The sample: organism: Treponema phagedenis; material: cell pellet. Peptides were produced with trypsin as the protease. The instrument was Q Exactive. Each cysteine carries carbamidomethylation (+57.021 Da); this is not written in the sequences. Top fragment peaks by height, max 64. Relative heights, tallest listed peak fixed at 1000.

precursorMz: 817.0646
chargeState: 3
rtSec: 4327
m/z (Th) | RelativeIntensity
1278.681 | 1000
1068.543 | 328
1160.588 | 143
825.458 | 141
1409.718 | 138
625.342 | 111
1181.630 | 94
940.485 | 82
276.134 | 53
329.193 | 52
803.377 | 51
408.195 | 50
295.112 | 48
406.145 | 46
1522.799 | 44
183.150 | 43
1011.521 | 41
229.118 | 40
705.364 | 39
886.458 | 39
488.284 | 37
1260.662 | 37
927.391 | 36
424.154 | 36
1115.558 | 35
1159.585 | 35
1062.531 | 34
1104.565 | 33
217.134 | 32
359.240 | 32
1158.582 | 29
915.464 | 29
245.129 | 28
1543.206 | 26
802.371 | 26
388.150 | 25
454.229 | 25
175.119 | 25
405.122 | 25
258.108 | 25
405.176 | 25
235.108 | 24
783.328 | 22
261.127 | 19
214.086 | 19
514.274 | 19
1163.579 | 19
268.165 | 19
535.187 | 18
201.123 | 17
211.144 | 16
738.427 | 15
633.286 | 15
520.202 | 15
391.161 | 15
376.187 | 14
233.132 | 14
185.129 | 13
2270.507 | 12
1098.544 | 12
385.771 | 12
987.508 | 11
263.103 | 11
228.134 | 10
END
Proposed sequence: IDFQEFM(+15.99)IMPLGADSIHEAIR
Estimated confidence: probable
Modifications: oxidation on M7; Monoisotopic mass: 2448.1818 Da; Error: -4.0 ppm; Bond coverage: 16 of 20; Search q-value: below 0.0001; Measured neutral mass: 2448.172 Da; Residues whose order the peaks leave open: I1-D2, Q4-E5, F6-M7, A19-I20
Fragment assignments:
175.119  y1
183.150  PL-CO internal
185.129  AI internal
201.123  a2
211.144  PL internal
229.118  b2
233.132  M(+15.99)I-CO internal
235.108  DF-CO internal
258.108  QE internal
261.127  M(+15.99)I internal
263.103  DF internal
268.165  PLG internal
276.134  FQ internal
295.112  FM(+15.99) internal
359.240  y3
376.187  b3
391.161  DFQ internal
405.176  FQE internal
406.145  EFM(+15.99)-H2O internal
408.195  FM(+15.99)I internal
424.154  EFM(+15.99) internal
454.229  PLGAD internal
488.284  y4
520.202  DFQE internal
625.342  y5
633.286  b5
705.364  y13(2+)
738.427  y6
825.458  y7
927.391  b7
940.485  y8
1011.521  y9
1068.543  y10
1181.630  y11
1260.662  y12-H2O
1278.681  y12
1409.718  y13
1522.799  y14